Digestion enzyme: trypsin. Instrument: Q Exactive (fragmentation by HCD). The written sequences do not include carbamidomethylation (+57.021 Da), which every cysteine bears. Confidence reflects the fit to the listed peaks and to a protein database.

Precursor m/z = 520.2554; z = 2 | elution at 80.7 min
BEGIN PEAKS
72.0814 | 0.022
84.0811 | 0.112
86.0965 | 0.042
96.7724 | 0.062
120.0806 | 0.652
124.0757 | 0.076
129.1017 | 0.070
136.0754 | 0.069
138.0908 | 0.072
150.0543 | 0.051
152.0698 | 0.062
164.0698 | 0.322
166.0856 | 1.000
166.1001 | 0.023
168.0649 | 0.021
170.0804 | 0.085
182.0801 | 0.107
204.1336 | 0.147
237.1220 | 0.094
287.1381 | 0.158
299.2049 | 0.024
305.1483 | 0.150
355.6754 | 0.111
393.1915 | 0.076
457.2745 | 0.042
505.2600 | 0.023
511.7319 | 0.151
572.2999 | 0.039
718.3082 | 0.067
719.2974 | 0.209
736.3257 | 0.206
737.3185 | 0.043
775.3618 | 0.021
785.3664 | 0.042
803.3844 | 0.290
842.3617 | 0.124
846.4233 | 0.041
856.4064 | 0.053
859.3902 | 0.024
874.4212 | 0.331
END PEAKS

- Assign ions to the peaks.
  y1 = 166.0856, y2 = 237.1220, b3 = 299.2049, b5 = 457.2745, b6 = 572.2999, b9 = 803.3844, b10 = 874.4212, b9-H2O = 785.3664, b9-H2O 2+ = 393.1915, b10-H2O = 856.4064, a10 = 846.4233, imm. V = 72.0814, imm. K-NH3 = 84.0811, imm. F = 120.0806

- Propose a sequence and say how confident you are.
  #1 KAVSADSSGAF | 99%

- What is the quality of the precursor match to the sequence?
  Compared with the calculated m/z (520.2564), the error amounts to -1.9 ppm.

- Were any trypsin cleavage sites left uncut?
  Missed sites: 1, after K1.

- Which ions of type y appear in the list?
  y1 and y2.

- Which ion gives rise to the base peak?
  The ion y1 gives the peak at m/z 166.0856; it corresponds to the last residue (F), charge 1+.